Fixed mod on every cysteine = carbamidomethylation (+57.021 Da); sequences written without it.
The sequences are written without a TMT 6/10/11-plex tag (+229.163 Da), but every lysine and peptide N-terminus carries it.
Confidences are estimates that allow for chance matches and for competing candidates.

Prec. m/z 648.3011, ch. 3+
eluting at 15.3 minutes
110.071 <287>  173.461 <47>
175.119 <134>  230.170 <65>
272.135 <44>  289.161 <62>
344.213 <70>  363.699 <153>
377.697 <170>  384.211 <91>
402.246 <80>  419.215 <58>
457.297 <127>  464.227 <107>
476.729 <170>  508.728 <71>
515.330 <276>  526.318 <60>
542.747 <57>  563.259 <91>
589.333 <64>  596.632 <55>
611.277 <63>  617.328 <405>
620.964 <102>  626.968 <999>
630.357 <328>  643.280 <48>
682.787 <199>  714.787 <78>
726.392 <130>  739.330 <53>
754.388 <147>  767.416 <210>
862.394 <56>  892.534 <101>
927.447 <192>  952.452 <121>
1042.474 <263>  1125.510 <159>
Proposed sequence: NLCHM[+15.9949]DCHDLLNR [confident]
Elemental formula: C75[13C]4H128N25[15N]O25S3
Mass error: +0.2 ppm
Share of listed intensity explained: 78%
Protein match: Sperm acrosome-associated protein 5 (SPACA5, Q96QH8)
Species: Homo sapiens
Neutral mass: 1941.881 Da
Fragment ions:
prec-CH4SO^3+: 626.968
b3: 617.328
y5: 630.357
immonium H: 110.071
y4: 515.330
y8: 1042.474
y6: 767.416
y7: 927.447
b4^2+: 377.697
y9-CH4SO: 1125.510
b4: 754.388
y1: 175.119
a4: 726.392
b2: 457.297
b6-CH4SO: 952.452
y7^2+: 464.227
y6^2+: 384.211
y3: 402.246
b9^2+: 714.787
b6^2+: 508.728
b1: 344.213
cleaved tag: 230.170
a3: 589.333
y2: 289.161
y2-NH3: 272.135

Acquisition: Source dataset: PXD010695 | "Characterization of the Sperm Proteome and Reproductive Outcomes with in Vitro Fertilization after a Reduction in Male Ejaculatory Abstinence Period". Taxon: Homo sapiens. Sample details: material: sperm from semen; clinical group: normal. Proteins were subjected to digestion with trypsin. The peptide ions were fragmented by HCD; the mass spectrometer was Orbitrap Fusion.